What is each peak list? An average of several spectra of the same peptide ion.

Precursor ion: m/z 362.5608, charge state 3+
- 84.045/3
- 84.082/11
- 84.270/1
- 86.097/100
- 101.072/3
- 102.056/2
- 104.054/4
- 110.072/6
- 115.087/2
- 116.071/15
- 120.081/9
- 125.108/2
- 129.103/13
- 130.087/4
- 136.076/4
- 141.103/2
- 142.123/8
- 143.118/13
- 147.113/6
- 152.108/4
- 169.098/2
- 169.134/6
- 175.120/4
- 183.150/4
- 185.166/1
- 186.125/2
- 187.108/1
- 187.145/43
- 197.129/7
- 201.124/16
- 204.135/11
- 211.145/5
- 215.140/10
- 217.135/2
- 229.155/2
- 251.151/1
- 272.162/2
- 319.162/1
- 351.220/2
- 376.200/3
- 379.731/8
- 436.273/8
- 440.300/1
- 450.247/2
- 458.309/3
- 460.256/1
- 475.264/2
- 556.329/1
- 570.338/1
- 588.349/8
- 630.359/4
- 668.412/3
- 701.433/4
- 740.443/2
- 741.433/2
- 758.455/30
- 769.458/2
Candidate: LTLGLLRDGK, probability 0.99
Calculated mass: 1084.6604 Da
Matched intensity: 66%
Bond coverage: 8 of 9
Source protein: Periplasmic serine endoprotease DegP (degP, P0C0V0)
Protein's organism: Escherichia coli
Order not fixed by the main ion series: L1-T2
Interpreted peaks:
84.082  imm(K-NH3)
86.097  imm(L/I)
129.103  y(1)-H2O
130.087  y(1)-NH3
147.113  y(1)
186.125  y(2)-H2O
187.108  y(2)-NH3
187.145  a(2)
197.129  b(2)-H2O
204.135  y(2)
215.140  b(2)
272.162  int TLG
319.162  y(3)
351.220  y(6)²⁺
379.731  y(7)²⁺
436.273  y(8)²⁺
440.300  int GLLR
475.264  y(4)
570.338  y(5)-H2O
588.349  y(5)
701.433  y(6)
740.443  y(7)-H2O
741.433  y(7)-NH3
758.455  y(7)

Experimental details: The sample analysed here came from Escherichia coli. Ions fragmented via HCD.